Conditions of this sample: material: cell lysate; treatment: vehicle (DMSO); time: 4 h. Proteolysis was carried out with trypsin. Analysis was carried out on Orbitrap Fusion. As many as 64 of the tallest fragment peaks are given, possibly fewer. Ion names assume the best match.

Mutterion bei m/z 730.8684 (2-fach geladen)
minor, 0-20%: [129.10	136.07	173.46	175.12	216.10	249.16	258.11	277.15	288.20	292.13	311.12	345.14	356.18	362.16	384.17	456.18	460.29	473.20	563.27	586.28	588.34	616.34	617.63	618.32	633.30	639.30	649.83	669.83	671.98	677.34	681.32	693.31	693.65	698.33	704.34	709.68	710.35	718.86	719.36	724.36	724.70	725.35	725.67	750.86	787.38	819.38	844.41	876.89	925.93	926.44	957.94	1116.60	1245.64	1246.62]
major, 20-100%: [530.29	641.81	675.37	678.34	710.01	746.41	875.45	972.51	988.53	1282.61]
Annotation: y1 +R = 175.12, y2 +L = 288.20, y4 +TA = 460.29, y5 +Q = 588.34, y6 +S = 675.37, y7 +A = 746.41, y8 +E = 875.45, y9 +L = 988.53, y10 +Q = 1116.60, y11 +E = 1245.64, b2 +TN = 216.10, b3 +E = 345.14, b4 +Q = 473.20, b5 +L = 586.28, b4-NH3 = 456.18
Peptide call: TNEQLEASQTALR
Match probability: 0.99
Modifications: none; Molecular formula: C59H101N19O24; Calculated mass: 1459.7267 Da; Precursor error: -3.0 ppm; From protein: histidine kinase (CLOSTASPAR_06009, C0D9Q9); Position in protein: 422-434; Protein's organism: [Clostridium] asparagiforme; Measured neutral mass: 1459.722 Da